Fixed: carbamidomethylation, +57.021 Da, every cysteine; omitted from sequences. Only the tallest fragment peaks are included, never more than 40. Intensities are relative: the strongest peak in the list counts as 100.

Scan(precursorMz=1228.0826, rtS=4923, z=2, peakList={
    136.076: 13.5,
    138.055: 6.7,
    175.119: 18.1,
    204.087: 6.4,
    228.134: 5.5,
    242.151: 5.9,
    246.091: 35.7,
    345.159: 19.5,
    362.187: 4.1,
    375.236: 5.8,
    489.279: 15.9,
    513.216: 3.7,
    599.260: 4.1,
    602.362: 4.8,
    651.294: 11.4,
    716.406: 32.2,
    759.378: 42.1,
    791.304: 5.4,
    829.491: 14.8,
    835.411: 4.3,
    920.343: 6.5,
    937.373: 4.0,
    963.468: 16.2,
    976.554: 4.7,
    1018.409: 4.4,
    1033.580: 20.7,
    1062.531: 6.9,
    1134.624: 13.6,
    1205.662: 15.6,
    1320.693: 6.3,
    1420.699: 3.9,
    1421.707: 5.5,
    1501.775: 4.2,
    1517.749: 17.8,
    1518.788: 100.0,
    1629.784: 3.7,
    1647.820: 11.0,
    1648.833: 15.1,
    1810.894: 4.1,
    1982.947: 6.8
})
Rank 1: MNVQGDYEPTDATGFININSLR (0.99)
Monoisotopic mass: 2454.1485 Da
Matched intensity: 76%
Bonds covered: 18 of 21
Protein's organism: Homo sapiens
Measured neutral mass: 2454.151 Da
Residues whose order the peaks leave open: M1-N2, P9-T10, S20-L21
Interpreted peaks: 136.076 imm. Y | 175.119 y1 | 228.134 internal-VQ | 246.091 b2 | 345.159 b3 | 375.236 y3 | 489.279 y4 | 513.216 b5-NH3 | 602.362 y5 | 716.406 y6 | 791.304 b7-NH3 | 829.491 y7 | 920.343 b8-NH3 | 937.373 b8 | 963.468 y17++ | 976.554 y8 | 1033.580 y9 | 1134.624 y10 | 1205.662 y11 | 1320.693 y12 | 1501.775 y14-NH3 | 1518.788 y14 | 1647.820 y15 | 1648.833 y15 13C | 1810.894 y16 | 1982.947 y18

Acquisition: Biological source: Homo sapiens. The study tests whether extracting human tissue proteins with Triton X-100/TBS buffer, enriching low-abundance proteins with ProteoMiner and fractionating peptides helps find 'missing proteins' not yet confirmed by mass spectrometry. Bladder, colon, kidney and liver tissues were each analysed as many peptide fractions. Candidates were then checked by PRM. The sample: material: kidney tissue; method: LC-MS/MS, Q Exactive HF. Spectra were acquired by HCD fragmentation.